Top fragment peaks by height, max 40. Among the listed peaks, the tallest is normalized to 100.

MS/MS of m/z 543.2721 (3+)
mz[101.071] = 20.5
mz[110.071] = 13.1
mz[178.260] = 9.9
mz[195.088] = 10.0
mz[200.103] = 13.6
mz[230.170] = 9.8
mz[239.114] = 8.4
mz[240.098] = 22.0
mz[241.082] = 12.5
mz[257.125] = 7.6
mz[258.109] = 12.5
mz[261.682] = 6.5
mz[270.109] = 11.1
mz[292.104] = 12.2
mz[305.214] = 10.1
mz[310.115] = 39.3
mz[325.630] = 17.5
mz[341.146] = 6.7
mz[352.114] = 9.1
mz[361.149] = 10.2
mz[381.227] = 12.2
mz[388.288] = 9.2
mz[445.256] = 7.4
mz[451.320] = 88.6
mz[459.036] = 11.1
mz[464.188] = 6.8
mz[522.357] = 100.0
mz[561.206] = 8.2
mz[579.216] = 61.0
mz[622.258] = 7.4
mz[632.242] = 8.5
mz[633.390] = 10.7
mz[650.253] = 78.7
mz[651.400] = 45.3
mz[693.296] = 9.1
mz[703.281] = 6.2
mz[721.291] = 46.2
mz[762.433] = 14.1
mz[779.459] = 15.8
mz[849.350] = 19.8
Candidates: {"HGDPGDAAQQEAK[TMTpro]": "99%"}
Modified residues: a TMTpro tag on K13; Formula: C61[13C]7H107N19[15N]2O25; Theoretical neutral mass: 1626.7923 Da; Mass error: +1.4 ppm; Matched intensity: 92%; Bond coverage: 10 of 12; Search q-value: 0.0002; Protein match: Programmed cell death protein 5 (Pdcd5, P56812); Residues: 21-33; Protein's organism: Mus musculus; Order not fixed by the main ion series: H1-G2, P4-G5
Fragment annotation:
| m/z | ion |
|---|---|
| 101.07 | imm. Q |
| 110.07 | imm. H |
| 195.09 | b2 |
| 200.10 | internal AQ |
| 240.10 | internal QE-H2O |
| 257.13 | internal QQ |
| 258.11 | internal QE |
| 261.68 | y2++ |
| 270.11 | internal GDP |
| 292.10 | b3-H2O |
| 305.21 | intact tag |
| 310.12 | b3 |
| 325.63 | b7++ |
| 341.15 | internal PGDA |
| 361.15 | b8++ |
| 381.23 | y4-H2O++ |
| 445.26 | y5-H2O++ |
| 451.32 | y1 |
| 464.19 | b5 |
| 522.36 | y2 |
| 561.21 | b6-H2O |
| 579.22 | b6 |
| 622.26 | a7 |
| 632.24 | b7-H2O |
| 633.39 | y3-H2O |
| 650.25 | b7 |
| 651.40 | y3 |
| 693.30 | a8 |
| 703.28 | b8-H2O |
| 721.29 | b8 |
| 762.43 | y4-NH3 |
| 779.46 | y4 |
| 849.35 | b9 |

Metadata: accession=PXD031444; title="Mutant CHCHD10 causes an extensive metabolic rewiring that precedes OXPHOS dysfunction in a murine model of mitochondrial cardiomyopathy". Material from Mus musculus was analysed. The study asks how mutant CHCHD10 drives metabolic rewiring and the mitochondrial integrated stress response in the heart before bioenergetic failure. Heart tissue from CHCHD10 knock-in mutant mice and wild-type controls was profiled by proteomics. Heart tissue was minced, homogenized and lysed in 9 M urea, 50 mM Tris pH 8 with phosphatase and protease inhibitors. LC-MS/MS was run on an Orbitrap Fusion Lumos. Enzyme used for proteolysis: trypsin. Data were collected with HCD fragmentation on Orbitrap Fusion Lumos.